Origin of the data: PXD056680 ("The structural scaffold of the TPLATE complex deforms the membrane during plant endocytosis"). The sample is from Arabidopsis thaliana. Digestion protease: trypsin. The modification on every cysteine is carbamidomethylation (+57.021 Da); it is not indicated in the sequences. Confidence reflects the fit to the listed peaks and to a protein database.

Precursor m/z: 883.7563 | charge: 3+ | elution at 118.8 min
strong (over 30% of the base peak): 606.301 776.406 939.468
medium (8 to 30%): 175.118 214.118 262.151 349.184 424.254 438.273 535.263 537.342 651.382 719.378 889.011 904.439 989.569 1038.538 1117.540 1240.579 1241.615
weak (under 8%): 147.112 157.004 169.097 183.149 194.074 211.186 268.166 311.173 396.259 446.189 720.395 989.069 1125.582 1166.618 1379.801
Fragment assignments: y8 (939.468) | y7 (776.406) | y5 (606.301) | y4 (535.263) | y3 (349.184) | y6 (719.378) | b4 (424.254) | b2 (214.118) | b5 (537.342) | y11 (1240.579) | b10 (1117.540) | b6 (651.382) | y9 (1038.538) | y1 (175.118) | y2 (262.151) | internal NPLL (438.273) | y10 (1125.582) | b3 (311.173) | a4 (396.259) | b7-H2O (720.395)
Peptide matches: {"VNPLLNSYTDYEDSVYGLAWSSR": 0.99}
Modified residues: none | Elemental formula: C119H173N29O40 | Cleavages seen: 17 of 22 | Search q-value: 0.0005 | Precursor neutral mass: 2648.247 Da | Order not fixed by the main ion series: V1-N2, S7-D10, Y11-E12